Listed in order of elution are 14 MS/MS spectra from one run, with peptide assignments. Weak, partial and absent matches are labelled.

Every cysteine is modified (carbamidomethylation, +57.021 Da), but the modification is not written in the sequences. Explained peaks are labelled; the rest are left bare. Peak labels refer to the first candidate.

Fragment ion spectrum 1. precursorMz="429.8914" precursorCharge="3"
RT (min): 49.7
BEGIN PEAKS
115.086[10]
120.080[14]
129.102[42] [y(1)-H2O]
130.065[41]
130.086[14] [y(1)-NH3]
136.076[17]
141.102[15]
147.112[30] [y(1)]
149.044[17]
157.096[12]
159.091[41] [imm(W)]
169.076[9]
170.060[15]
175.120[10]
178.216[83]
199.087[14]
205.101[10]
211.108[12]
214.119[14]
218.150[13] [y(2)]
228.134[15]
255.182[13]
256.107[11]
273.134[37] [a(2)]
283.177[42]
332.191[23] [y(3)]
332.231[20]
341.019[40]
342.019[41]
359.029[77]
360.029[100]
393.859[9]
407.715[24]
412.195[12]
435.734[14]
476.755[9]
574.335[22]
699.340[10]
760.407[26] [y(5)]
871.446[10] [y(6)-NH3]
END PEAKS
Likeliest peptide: NWVQWK[GG]NAK - probable
Backbone bonds with an ion: 4 of 8
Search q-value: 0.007

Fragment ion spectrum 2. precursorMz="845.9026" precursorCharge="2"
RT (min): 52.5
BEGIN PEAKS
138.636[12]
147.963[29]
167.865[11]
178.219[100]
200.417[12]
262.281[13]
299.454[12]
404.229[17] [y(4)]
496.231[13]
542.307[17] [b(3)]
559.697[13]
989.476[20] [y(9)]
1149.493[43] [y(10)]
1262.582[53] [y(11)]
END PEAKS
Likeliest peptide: K[GG]WLCNDQIDAGTR - probable
Backbone bonds with an ion: 4 of 12
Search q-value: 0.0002

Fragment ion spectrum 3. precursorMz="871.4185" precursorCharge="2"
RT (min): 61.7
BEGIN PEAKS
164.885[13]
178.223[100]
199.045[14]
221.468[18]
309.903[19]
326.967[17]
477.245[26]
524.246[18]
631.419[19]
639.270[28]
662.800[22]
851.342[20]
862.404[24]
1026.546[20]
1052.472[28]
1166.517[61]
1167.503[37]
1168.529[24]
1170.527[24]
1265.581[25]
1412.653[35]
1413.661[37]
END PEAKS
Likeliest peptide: unassigned

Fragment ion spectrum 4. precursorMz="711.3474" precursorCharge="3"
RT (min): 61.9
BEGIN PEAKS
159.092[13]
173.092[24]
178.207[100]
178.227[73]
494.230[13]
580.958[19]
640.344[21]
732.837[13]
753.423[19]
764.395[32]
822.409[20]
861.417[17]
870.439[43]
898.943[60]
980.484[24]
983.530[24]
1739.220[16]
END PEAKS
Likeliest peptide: none found

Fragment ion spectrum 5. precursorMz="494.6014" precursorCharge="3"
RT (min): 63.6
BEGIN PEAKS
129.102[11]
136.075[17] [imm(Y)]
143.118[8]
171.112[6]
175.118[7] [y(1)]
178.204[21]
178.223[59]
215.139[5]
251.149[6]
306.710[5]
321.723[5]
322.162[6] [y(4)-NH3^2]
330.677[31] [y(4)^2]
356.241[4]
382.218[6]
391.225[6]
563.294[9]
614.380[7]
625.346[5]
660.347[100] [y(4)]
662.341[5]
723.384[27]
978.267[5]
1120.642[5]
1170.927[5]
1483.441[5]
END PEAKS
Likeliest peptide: KLKAAYM[Oxidation]NK[GG]ER - possible

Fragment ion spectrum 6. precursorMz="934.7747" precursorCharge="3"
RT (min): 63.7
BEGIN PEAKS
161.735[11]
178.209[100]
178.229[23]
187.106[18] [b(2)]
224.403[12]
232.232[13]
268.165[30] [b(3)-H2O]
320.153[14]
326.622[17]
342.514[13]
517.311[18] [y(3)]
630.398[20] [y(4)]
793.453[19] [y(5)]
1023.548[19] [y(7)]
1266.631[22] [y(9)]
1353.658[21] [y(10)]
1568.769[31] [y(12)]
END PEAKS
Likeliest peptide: VSVMGTDQSESINTSNETEYLK[GG]QK - probable
Backbone bonds with an ion: 8 of 23
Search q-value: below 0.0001

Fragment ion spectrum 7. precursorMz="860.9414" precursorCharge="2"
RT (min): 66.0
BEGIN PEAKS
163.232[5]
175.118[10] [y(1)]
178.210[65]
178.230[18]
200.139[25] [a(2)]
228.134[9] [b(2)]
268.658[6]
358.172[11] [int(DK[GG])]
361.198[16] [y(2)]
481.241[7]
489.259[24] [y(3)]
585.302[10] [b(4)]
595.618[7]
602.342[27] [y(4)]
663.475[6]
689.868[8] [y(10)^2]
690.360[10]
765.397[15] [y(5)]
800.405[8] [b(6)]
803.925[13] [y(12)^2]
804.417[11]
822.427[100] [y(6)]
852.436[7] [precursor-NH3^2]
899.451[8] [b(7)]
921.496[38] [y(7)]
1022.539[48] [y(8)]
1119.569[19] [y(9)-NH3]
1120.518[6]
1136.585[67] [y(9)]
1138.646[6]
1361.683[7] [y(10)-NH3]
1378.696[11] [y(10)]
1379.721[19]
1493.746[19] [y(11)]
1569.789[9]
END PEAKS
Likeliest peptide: NLDK[GG]NTVGYLQWR - confident
Backbone bonds with an ion: 12 of 12
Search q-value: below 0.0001

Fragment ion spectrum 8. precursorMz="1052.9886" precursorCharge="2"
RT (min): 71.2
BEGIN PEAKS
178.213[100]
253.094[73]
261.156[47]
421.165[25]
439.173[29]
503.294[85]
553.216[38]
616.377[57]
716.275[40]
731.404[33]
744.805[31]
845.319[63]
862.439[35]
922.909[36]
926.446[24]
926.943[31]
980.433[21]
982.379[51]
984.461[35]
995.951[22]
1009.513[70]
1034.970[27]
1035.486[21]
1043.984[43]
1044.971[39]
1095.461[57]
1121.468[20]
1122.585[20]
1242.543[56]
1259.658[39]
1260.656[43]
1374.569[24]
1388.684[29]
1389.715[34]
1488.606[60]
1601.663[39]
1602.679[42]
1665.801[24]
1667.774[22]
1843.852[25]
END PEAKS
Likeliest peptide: no reliable match

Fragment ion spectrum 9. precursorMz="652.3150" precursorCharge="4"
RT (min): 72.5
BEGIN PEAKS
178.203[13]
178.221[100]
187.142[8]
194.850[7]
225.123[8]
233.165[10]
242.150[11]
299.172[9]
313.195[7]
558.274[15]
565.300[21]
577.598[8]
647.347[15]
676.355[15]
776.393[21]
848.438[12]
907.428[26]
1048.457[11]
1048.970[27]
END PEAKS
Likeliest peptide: none found

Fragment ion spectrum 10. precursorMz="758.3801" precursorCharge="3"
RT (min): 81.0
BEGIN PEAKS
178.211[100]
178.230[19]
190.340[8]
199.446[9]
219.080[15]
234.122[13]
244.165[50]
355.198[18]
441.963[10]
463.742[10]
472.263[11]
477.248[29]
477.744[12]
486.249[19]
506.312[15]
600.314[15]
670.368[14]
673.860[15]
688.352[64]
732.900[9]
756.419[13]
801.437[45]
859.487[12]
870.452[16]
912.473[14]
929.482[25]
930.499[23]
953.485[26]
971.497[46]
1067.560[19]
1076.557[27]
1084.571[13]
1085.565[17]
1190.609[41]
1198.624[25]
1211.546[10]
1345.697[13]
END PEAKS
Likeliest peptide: unidentified

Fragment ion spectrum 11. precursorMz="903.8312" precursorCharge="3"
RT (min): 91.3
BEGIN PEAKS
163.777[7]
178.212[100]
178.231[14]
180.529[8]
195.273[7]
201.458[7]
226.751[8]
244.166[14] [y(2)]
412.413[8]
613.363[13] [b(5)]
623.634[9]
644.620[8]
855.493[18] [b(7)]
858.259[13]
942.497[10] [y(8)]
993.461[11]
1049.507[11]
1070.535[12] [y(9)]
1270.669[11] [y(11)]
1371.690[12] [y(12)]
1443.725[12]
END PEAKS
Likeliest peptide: TRLEILEK[GG]GLATSLQNDLQEVPK - probable
Backbone bonds with an ion: 7 of 22
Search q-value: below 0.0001

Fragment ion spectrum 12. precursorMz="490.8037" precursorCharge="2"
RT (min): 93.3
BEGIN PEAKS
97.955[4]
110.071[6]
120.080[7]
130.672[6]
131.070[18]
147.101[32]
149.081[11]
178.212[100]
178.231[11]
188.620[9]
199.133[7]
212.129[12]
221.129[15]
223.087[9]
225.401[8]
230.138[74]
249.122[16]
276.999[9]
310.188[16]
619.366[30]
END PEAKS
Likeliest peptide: unassigned

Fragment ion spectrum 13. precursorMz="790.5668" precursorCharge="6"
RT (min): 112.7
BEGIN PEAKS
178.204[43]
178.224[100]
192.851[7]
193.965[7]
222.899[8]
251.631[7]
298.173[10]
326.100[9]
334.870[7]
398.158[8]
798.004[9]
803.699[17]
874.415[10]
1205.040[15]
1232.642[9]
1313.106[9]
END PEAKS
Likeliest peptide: none found

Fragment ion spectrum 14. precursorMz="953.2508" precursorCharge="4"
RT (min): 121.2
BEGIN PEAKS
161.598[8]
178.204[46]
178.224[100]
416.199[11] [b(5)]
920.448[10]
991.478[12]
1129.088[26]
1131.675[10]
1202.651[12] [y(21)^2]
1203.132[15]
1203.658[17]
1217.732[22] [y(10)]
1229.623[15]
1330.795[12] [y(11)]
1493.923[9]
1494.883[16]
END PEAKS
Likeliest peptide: LGGGMPGLGQGPPTDAPAVDTAEQVYISSLALLK[GG]MLK - possible; alternatively LGGGMPGLGQGPPTDAPAVDTAEQVYISSLALLKMLK[GG] - unlikely

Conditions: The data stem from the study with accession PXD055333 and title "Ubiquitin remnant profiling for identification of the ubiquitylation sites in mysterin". Organism of origin: Homo sapiens. Recorded for this sample: strain: HEK293T; material: cells; genotype: mysterin RING finger mutant (H4014N) overexpression; extract: K-ε-GG ubiquitin remnant peptide enrichment. Digestion was done with trypsin. Mass spectrometer Orbitrap Fusion Lumos, fragmentation HCD.